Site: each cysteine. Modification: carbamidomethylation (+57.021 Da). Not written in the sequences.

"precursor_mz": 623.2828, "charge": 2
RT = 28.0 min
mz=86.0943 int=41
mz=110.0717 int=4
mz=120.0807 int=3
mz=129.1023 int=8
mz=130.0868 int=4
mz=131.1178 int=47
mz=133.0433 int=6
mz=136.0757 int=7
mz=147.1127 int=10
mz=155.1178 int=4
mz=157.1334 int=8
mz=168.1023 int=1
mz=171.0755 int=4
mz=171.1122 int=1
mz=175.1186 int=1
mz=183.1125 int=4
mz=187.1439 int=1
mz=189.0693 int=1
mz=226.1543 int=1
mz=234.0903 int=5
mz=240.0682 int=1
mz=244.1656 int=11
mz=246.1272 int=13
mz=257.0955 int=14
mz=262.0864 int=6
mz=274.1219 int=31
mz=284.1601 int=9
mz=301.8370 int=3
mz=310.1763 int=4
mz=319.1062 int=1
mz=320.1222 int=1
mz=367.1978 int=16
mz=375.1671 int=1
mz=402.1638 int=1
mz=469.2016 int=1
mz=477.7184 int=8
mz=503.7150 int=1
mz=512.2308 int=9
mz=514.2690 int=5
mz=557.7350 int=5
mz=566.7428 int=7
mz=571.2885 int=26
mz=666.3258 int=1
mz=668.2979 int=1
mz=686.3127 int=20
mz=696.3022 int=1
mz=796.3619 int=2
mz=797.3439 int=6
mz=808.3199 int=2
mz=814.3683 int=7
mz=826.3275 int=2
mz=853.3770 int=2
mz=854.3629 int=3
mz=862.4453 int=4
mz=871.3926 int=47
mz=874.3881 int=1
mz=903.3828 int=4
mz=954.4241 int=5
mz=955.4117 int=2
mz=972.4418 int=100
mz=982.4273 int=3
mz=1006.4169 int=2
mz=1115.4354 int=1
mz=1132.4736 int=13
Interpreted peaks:
  175.1186 y1 +R
  871.3926 y6
  972.4418 y7 +T
  1132.4736 y8 +C
  566.7428 y8++
  274.1219 b2 +IC
  375.1671 b3 +T
  512.2308 b4 +H
  854.3629 y6-NH3
  954.4241 y7-H2O
  955.4117 y7-NH3
  477.7184 y7-H2O++
  1115.4354 y8-NH3
  557.7350 y8-H2O++
  246.1272 a2
  234.0903 int(CT-CO)
  262.0864 int(CT)
  86.0943 imm(L/I)
  110.0717 imm(H)
  120.0807 imm(F)
  133.0433 imm(C(cam))
Putative peptide: ICTHFM[+15.9949]QHR
Match confidence: very strong
Modified residues: oxidation on M6
Theoretical neutral mass: 1244.5543 Da
Explained intensity: 55%
Protein match: C3H1-type domain-containing protein (SMACR_09205, A0A8S9A112)
Protein positions: 53-61
Taxon: Sordaria macrospora

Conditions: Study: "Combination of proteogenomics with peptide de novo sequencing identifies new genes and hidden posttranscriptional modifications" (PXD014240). The sample is from Sordaria macrospora. Experimental condition: strain: R19027 (wild type); genotype: wild type; genome: PRJNA391581; material: mycelium; time: 7 days; medium: BMM liquid medium; method: trypsin digestion, pH 8. The proteins were cleaved with trypsin.